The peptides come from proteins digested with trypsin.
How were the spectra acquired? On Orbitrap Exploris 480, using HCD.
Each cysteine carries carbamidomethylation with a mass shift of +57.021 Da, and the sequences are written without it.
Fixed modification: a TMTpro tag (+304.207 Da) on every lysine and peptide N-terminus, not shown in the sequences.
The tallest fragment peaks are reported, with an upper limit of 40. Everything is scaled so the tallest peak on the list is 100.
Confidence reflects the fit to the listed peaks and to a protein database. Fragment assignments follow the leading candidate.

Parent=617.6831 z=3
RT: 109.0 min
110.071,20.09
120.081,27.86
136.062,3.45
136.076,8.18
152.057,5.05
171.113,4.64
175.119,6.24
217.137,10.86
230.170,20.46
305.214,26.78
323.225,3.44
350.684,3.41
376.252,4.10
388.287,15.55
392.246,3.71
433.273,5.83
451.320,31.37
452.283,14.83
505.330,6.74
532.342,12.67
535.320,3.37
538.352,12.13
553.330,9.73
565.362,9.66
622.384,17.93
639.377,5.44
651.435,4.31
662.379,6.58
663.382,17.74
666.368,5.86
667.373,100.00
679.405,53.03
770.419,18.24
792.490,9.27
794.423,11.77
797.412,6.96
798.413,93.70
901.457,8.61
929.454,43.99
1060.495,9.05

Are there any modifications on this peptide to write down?
No, none to report.

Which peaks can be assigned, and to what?
120.081 [Imm-F], 305.214 [cleaved tag], 433.273 [b1], 451.320 [y1], 532.342 [b2], 538.352 [y2], 651.435 [y3], 663.382 [b3], 794.423 [b4]

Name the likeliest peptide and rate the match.
QVMMFSATLSK
Posterior probability: 99%
Probably co-isolated: FTNMMMIGGNK [z=3] - 553.330 [b2], 565.362 [y2], 622.384 [y3], 667.373 [b3], 679.405 [y4], 792.490 [y5], 798.413 [b4], 929.454 [b5], 1060.495 [b6]